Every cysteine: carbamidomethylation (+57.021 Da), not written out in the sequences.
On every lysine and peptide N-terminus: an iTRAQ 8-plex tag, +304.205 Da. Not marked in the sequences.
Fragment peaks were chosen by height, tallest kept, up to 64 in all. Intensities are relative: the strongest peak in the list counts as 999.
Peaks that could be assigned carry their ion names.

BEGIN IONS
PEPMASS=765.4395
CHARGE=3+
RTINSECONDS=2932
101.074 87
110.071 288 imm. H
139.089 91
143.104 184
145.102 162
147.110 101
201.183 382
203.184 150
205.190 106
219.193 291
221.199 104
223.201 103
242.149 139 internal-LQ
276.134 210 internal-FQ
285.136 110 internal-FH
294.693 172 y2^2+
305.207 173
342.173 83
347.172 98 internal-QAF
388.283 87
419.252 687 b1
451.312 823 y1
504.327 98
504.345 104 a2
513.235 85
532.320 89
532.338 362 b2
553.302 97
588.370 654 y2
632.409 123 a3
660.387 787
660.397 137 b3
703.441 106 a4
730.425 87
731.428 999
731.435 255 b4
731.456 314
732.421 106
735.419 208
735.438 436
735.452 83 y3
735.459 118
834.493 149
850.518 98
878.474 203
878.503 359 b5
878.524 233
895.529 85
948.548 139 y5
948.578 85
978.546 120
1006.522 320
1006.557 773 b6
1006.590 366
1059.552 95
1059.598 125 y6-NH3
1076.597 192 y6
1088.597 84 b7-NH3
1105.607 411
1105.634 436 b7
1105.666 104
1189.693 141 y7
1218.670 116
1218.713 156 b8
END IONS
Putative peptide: NLQAFQVLQNVFHK
Reliability: 0.99
Elemental formula: C92[13C]14H168N28[15N]2O26
Mass error: -8.3 ppm
Intensity explained: 46%
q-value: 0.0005
Source protein: WDFY family member 4 (WDFY4, A0ABI7WG71)
Position in protein: 382-395

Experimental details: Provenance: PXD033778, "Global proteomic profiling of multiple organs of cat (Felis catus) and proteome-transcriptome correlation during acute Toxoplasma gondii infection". This sample is of Felis catus origin. Sample details: time: 7 days post-infection. The peptides result from digestion with trypsin. The data come from TripleTOF 5600.